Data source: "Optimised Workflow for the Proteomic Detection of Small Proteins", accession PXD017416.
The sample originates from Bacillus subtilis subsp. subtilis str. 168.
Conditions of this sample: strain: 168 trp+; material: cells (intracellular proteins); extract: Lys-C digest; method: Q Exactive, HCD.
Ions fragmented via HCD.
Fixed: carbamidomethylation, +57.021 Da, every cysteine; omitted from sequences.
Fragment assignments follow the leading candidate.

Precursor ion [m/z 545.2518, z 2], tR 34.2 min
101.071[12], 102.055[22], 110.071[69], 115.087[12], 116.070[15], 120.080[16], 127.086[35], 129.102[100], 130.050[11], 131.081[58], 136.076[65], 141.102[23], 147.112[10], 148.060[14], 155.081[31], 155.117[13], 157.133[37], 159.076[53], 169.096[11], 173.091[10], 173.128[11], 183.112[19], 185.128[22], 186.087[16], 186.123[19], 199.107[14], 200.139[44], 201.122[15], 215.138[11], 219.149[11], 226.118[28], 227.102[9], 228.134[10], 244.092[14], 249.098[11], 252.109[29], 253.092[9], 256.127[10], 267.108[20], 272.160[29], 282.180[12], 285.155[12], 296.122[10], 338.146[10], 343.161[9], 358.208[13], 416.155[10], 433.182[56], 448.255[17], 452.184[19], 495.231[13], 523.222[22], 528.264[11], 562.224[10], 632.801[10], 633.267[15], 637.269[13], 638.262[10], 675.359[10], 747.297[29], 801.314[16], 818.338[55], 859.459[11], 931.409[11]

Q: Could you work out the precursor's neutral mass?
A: With 1.00728 as the proton mass, (m/z − 1.00728) × 2 = 1088.489 Da.

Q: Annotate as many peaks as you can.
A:
  296.122 y2 +NY
  433.182 y3 +H
  562.224 y4 +E
  633.267 y5 +A
  747.297 y6 +N
  818.338 y7 +A
  931.409 y8 +I
  159.076 b2 +SA
  272.160 b3 +I
  416.155 y3-NH3
  801.314 y7-NH3
  131.081 a2
  338.146 internal AEH
  452.184 internal NAEH
  102.055 immonium E
  110.071 immonium H
  136.076 immonium Y

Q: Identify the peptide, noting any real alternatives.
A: SAIANAEHNY (near certain)

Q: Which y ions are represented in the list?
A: y2, y3, y4, y5, y6, y7 and y8.

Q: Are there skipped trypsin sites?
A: No.